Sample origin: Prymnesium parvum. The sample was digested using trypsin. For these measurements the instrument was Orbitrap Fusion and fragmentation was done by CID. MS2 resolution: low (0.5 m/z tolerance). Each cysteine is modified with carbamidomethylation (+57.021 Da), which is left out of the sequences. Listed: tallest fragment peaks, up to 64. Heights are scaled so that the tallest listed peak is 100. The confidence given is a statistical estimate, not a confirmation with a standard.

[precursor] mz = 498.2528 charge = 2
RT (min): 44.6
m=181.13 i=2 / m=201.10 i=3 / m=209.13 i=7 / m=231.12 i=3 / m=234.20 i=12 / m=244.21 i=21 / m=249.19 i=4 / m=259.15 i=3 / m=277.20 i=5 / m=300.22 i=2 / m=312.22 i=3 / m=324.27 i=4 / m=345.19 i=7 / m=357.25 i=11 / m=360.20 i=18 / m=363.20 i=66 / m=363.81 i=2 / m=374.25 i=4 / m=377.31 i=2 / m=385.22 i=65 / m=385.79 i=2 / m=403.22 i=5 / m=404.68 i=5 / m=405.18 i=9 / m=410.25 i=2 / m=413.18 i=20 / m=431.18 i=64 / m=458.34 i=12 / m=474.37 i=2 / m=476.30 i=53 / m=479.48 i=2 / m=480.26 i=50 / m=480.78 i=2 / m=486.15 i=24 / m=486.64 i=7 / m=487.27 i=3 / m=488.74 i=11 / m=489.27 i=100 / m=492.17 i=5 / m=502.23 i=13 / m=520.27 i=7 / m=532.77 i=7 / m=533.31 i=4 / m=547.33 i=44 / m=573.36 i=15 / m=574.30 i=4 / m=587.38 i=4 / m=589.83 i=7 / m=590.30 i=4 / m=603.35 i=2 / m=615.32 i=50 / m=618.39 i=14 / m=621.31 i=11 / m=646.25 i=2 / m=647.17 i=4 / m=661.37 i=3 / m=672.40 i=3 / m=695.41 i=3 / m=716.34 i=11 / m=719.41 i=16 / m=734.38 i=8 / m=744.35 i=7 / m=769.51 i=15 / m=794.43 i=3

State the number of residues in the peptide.
The peptide is 9 residues long.

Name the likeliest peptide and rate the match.
EFTAAIESK - 0.99

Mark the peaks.
- y2, 234.20
- y3, 363.20
- y4, 476.30
- y5, 547.33
- y6, 618.39
- y7, 719.41
- b2, 277.20
- b5, 520.27
- y3-H2O, 345.19
- y4-H2O, 458.34
- b2-H2O, 259.15
- b3-H2O, 360.20
- b4-H2O, 431.18
- b5-H2O, 502.23
- b6-H2O, 615.32
- b7-H2O, 744.35
- a2, 249.19
- a7, 734.38
- precursor-H2O++, 489.27

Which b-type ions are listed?
b2 and b5.